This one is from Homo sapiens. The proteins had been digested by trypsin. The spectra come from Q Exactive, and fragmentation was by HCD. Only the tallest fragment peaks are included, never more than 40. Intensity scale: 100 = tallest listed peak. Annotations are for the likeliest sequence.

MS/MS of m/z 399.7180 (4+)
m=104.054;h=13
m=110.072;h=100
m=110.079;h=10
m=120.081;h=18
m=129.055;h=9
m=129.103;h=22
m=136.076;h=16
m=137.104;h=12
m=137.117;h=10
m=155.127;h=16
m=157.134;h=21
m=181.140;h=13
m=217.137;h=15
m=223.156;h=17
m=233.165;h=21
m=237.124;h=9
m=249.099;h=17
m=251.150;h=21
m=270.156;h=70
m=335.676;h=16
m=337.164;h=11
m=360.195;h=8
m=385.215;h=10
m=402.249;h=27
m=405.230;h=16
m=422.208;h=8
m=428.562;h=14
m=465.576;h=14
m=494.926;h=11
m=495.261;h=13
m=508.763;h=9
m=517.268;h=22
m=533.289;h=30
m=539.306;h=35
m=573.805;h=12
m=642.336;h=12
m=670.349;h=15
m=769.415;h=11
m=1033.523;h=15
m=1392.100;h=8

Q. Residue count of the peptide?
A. 13 amino acid residues.

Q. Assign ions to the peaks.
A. 181.140 [y1], 405.230 [y3], 533.289 [y4], 670.349 [y5], 335.676 [y5^2+], 769.415 [y6], 385.215 [y6^2+], 1033.523 [y8], 517.268 [y8^2+], 573.805 [y9^2+], 642.336 [y10^2+], 428.562 [y10^3+], 494.926 [y12^3+], 508.763 [y8-17^2+], 157.134 [a2], 223.156 [int HI-28], 251.150 [int HI], 337.164 [int AQH], 110.072 [Imm-H], 136.076 [Imm-Y], 495.261 [y12^3+ isotope]

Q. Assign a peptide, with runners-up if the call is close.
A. LAQHITYVHQHSR(+6) 99%

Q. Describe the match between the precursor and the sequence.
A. The error is +0.3 ppm, given a calculated m/z of 399.7179.

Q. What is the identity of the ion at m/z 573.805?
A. m/z 573.805: y9^2+, the last 9 residues (ITYVHQHSR), charge 2+.

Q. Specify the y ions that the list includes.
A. y1, y3, y4, y5, y6, y8, y9, y10 and y12.